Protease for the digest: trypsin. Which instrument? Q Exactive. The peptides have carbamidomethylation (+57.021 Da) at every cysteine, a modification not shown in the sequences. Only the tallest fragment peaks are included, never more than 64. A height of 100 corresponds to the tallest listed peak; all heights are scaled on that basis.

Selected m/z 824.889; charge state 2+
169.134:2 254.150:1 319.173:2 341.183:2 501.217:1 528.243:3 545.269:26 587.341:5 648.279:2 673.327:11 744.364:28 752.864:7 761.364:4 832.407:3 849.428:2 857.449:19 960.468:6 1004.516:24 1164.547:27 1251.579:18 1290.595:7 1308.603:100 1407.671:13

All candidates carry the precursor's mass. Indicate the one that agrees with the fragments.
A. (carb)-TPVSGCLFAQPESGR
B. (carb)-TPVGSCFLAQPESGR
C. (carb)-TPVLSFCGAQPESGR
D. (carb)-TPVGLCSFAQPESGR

The peptide is (carb)-TPVGSCFLAQPESGR (B).

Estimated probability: 85%
Ions assigned:
  319.17 y3+
  545.27 y5+
  673.33 y6+
  744.36 y7+
  857.45 y8+
  1004.52 y9+
  1164.55 y10+
  1251.58 y11+
  1308.60 y12+
  1407.67 y13+
  752.86 y14++
  341.18 b3+
  528.24 y5-NH3+
  1290.60 y12-H2O+
  254.15 internal-PVG
  501.22 internal-PVGSC
  648.28 internal-PVGSCF